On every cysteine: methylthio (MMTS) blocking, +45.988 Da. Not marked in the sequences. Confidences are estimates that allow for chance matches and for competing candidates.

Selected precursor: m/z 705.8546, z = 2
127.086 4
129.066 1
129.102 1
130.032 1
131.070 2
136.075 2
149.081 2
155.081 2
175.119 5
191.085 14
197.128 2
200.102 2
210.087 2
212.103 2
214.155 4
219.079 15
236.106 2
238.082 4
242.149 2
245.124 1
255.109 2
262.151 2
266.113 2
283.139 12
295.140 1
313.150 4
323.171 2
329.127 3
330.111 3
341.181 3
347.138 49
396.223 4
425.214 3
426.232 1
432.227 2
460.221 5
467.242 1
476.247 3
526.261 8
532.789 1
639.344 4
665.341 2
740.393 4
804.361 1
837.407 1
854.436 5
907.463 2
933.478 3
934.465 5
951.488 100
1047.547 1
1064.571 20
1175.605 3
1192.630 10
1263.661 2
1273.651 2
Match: M[Oxidation]AQLPNTITYSR
Estimated confidence: 0.99
Chemical formula: C60H99N17O20S
Share of listed intensity explained: 89%
Bonds covered: 11 of 11
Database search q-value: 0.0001
Fragment annotation: 175.119 (y1), 262.151 (y2), 425.214 (y3), 526.261 (y4), 639.344 (y5), 740.393 (y6), 854.436 (y7), 951.488 (y8), 476.247 (y8 2+), 1064.571 (y9), 532.789 (y9 2+), 1192.630 (y10), 1263.661 (y11), 219.079 (b2), 347.138 (b3), 460.221 (b4), 245.124 (y2-NH3), 837.407 (y7-NH3), 933.478 (y8-H2O), 934.465 (y8-NH3), 467.242 (y8-H2O 2+), 1047.547 (y9-NH3), 1175.605 (y10-NH3), 155.081 (b2-CH4SO), 283.139 (b3-CH4SO), 329.127 (b3-H2O), 330.111 (b3-NH3), 396.223 (b4-CH4SO), 191.085 (a2), 432.227 (a4), 200.102 (internal AQ), 212.103 (internal PN), 214.155 (internal QL-CO), 242.149 (internal QL), 295.140 (internal PNT-H2O), 313.150 (internal PNT), 426.232 (internal LPNT), 136.075 (immonium Y)

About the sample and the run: This sample is of Marchantia polymorpha origin. Proteins were cut into peptides with trypsin. The mass spectrometer used was Orbitrap Exploris 480, with HCD as the fragmentation method.